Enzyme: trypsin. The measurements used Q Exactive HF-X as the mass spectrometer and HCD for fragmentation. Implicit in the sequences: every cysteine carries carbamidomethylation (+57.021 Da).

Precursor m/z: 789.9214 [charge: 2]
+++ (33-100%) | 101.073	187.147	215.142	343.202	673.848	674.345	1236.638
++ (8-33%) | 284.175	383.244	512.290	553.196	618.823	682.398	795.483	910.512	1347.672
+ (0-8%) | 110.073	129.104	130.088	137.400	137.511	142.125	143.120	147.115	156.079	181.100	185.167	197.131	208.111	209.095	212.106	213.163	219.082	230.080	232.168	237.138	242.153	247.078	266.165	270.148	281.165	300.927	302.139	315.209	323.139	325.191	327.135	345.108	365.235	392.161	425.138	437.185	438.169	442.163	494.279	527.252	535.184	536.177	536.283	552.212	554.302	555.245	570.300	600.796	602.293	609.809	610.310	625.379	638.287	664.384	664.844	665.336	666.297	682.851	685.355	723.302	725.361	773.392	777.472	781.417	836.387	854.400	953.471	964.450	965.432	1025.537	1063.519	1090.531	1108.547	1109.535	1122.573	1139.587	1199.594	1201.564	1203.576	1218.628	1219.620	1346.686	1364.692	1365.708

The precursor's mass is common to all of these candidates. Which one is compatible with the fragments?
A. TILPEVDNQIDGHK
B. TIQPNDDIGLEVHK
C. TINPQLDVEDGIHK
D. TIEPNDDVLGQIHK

B

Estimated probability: 99%
Fragment ions: 147.115 -> y1, 284.175 -> y2, 383.244 -> y3, 512.290 -> y4, 625.379 -> y5, 682.398 -> y6, 795.483 -> y7, 910.512 -> y8, 1025.537 -> y9, 1139.587 -> y10, 570.300 -> y10^2, 1236.638 -> y11, 618.823 -> y11^2, 1364.692 -> y12, 682.851 -> y12^2, 215.142 -> b2, 343.202 -> b3, 554.302 -> b5, 129.104 -> y1-H2O, 130.088 -> y1-NH3, 266.165 -> y2-H2O, 365.235 -> y3-H2O, 494.279 -> y4-H2O, 664.384 -> y6-H2O, 777.472 -> y7-H2O, 1218.628 -> y11-H2O, 1219.620 -> y11-NH3, 610.310 -> y11-NH3^2, 1346.686 -> y12-H2O, 1347.672 -> y12-NH3, 673.848 -> y12-H2O^2, 674.345 -> y12-NH3^2, 197.131 -> b2-H2O, 325.191 -> b3-H2O, 187.147 -> a2, 315.209 -> a3, 212.106 -> internal PN, 230.080 -> internal ND, 237.138 -> internal VH, 242.153 -> internal IQ, 327.135 -> internal PND, 345.108 -> internal NDD, 442.163 -> internal PNDD, 555.245 -> internal PNDDI, 101.073 -> imm Q, 110.073 -> imm H